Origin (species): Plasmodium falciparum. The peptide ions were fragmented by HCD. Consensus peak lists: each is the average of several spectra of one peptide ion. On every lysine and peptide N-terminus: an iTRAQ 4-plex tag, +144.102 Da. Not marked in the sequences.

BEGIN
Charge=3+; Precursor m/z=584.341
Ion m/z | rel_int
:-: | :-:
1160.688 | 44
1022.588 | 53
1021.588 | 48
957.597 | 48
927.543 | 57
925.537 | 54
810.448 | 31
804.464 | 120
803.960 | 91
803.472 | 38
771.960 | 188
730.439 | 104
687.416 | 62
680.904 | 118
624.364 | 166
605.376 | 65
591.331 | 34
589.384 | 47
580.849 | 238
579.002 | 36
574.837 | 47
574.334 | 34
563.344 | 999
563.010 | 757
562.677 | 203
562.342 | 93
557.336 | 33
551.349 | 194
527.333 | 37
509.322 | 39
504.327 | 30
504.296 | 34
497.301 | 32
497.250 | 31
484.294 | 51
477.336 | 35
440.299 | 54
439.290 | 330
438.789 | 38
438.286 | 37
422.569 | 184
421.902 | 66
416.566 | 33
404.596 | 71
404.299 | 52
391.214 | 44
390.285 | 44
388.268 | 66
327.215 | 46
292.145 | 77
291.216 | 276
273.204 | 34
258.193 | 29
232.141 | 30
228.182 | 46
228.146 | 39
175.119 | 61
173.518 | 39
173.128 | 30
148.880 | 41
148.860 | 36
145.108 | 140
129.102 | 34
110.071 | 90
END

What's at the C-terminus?
Lysine (K)

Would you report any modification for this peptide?
Yes. On the peptide: oxidation on M1.

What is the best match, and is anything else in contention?
M(ox)VLSPADKTNVK (0.99)

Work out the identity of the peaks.
tag ion	145.108
y1-H2O	273.204
y1	291.216
b1	292.145
b2-CH4SO	327.215
y2	390.285
b2	391.214
y5 2+	439.290
b3-CH4SO	440.299
b3	504.296
y3	504.327
b4-CH4SO	527.333
precursor-CH4SO 3+	563.010
a4	563.344
y8 2+	580.849
b4	591.331
y4	605.376
y10 2+	680.904
y11 2+	730.439
b7-CH4SO	810.448
y8	1160.688